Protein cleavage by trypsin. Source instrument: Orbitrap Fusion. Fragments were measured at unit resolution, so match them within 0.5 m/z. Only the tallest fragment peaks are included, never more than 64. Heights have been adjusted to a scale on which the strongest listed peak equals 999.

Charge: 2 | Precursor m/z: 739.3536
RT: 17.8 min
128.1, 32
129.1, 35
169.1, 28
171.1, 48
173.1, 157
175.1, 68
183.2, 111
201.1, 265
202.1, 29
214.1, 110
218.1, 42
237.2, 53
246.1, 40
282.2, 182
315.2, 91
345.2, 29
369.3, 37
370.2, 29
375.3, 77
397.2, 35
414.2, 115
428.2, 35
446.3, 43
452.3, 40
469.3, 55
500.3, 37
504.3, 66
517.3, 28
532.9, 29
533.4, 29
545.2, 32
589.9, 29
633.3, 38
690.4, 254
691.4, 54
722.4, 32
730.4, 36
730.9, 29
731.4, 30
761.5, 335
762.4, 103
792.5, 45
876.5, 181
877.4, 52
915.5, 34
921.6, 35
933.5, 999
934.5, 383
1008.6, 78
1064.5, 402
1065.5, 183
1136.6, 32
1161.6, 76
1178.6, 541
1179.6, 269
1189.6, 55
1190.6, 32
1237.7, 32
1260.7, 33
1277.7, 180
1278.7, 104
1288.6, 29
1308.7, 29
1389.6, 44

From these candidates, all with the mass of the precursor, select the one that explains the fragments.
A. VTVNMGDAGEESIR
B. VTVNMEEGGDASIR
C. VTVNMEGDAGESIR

A, sequence VTVNMGDAGEESIR. Looking at matched b and y ions, we get 17 for A, 13 for B and 14 for C.

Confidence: 0.99
Peak assignments: 173.1 a2+, 175.1 y1+, 183.2 b2-H2O+, 201.1 b2+, 282.2 b3-H2O+, 375.3 y3+, 397.2 b4-NH3+, 414.2 b4+, 504.3 y4+, 517.3 a5+, 532.9 y10++, 545.2 b5+, 589.9 y11++, 633.3 y5+, 690.4 y6+, 691.4 y6+ isotope, 730.4 parent-H2O++, 761.5 y7+, 762.4 y7+ isotope, 876.5 y8+, 877.4 y8+ isotope, 915.5 y9-H2O+, 933.5 y9+, 934.5 y9+ isotope, 1064.5 y10+, 1065.5 y10+ isotope, 1161.6 y11-NH3+, 1178.6 y11+, 1179.6 y11+ isotope, 1260.7 y12-NH3+, 1277.7 y12+, 1278.7 y12+ isotope